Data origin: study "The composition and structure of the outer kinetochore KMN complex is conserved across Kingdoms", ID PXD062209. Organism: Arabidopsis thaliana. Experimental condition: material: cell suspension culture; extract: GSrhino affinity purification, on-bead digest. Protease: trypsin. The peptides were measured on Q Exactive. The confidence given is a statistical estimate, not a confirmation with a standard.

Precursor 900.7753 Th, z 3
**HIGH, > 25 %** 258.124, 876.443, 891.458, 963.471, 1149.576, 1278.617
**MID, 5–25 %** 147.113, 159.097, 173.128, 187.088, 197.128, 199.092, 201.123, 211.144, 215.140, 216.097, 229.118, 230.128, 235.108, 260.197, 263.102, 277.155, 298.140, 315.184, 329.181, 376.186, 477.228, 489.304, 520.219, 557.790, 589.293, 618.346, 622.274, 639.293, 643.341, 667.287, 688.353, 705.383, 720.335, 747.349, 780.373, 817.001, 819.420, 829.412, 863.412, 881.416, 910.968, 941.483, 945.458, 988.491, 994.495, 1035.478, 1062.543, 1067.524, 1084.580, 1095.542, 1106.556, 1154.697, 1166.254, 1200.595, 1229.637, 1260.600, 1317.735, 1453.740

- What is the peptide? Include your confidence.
  1. AWFDFLTLNTNVESVSGNSEGTAIK: high, 99%

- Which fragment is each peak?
  y1 147.11 | y2 260.20 | y5 489.30 | y6 618.35 | y7 705.38 | y8 819.42 | y9 876.44 | y10 963.47 | y11 1062.54 | y12 1149.58 | y13 1278.62 | b2 258.12 | b4 520.22 | b5 667.29 | b6 780.37 | b7 881.42 | b8 994.50 | y7-17 688.35 | y10-18 945.46 | y13-18 1260.60 | b7-18 863.41 | a2 230.13 | a5 639.29 | internal LT-18 197.13 | internal VE-28 201.12 | internal LT 215.14 | internal NT 216.10 | internal VE 229.12 | internal FD-28 235.11 | internal FD 263.10 | internal TLN 329.18 | internal DFL 376.19

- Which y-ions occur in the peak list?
  y1, y2, y5, y6, y7, y8, y9, y10, y11, y12 and y13.

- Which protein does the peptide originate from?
  T20H2.23 protein (T20H2.23, Q9LNS7), residues 117 to 141; the same sequence is also encoded elsewhere (other genes: 3).

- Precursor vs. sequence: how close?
  Since the calculated m/z is 900.7766, the error works out to -1.4 ppm.

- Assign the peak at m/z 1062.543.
  The peak at m/z 1062.543 belongs to y11, i.e. the last 11 residues (VSGNSEGTAIK), charge 1+.